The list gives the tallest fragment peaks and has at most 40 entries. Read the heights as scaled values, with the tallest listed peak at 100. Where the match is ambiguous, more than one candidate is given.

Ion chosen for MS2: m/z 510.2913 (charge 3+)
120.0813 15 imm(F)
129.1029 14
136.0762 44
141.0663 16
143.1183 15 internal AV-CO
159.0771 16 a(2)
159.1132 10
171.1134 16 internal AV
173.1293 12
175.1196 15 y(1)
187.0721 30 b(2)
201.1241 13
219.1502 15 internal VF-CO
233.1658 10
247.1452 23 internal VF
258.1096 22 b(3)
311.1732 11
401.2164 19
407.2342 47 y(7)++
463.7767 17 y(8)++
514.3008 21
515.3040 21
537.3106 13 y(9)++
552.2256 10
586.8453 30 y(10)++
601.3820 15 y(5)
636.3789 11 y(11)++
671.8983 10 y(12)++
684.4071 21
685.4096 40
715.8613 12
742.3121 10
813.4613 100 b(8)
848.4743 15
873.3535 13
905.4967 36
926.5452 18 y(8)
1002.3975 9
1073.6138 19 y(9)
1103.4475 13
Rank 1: ADAVVFLPDKNLAR, probability 0.99
Mods: none; Chemical formula: C69H113N19O20; Precursor mass error: +7.3 ppm; Matched intensity: 55%; Bonds covered: 9 of 13; Species: Nitratidesulfovibrio vulgaris; Order taken from the database: A1-D2, K10-A13

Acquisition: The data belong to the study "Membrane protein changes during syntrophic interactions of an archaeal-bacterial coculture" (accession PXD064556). Species in the dataset: Nitratidesulfovibrio vulgaris str. Hildenborough and Methanococcus maripaludis S2. Sample details: material: whole cells; medium: CCMA medium, anaerobic, 37 °C; time: stationary phase. Proteolytic enzyme: trypsin. Fragmentation: HCD; instrument: Orbitrap Exploris 480.